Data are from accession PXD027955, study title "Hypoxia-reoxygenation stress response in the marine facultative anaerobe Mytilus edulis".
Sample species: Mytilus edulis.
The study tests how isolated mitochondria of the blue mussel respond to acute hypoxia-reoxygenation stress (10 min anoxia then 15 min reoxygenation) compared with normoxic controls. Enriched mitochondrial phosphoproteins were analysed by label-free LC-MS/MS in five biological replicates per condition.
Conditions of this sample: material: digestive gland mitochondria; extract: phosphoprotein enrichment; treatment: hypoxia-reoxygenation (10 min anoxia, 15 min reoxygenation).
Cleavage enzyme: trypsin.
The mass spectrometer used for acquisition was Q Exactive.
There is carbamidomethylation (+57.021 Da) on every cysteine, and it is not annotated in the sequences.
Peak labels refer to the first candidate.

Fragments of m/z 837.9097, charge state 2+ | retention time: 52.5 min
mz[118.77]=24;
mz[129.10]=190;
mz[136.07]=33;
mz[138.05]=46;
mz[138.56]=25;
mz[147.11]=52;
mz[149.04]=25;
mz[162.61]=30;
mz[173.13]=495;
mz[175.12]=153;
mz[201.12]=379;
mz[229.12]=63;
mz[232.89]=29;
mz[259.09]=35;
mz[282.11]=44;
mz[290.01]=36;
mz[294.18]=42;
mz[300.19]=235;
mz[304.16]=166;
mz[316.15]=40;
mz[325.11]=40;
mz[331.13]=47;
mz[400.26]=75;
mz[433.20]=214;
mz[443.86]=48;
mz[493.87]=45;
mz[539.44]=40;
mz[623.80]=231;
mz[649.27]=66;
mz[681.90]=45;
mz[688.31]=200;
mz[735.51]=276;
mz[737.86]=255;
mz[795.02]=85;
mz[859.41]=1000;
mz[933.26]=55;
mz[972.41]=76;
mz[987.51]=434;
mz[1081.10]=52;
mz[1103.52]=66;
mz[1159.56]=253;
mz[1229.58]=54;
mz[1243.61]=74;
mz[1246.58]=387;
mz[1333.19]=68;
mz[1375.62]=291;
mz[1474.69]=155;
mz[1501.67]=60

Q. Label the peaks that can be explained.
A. 175.12 (y1), 304.16 (y2), 433.20 (y3), 649.27 (y5), 859.41 (y7), 987.51 (y8), 1159.56 (y10), 1246.58 (y11), 623.80 (y11++), 1375.62 (y12), 1474.69 (y13), 737.86 (y13++), 201.12 (b2), 300.19 (b3), 688.31 (b7), 1229.58 (y11-NH3), 173.13 (a2), 229.12 (int VE), 259.09 (int EE), 316.15 (int VES)

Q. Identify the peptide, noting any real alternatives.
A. SIVESGDKPLTDEER (confidence 99%)

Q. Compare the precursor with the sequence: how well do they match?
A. m/z (calc) = 837.9127; error = -3.6 ppm.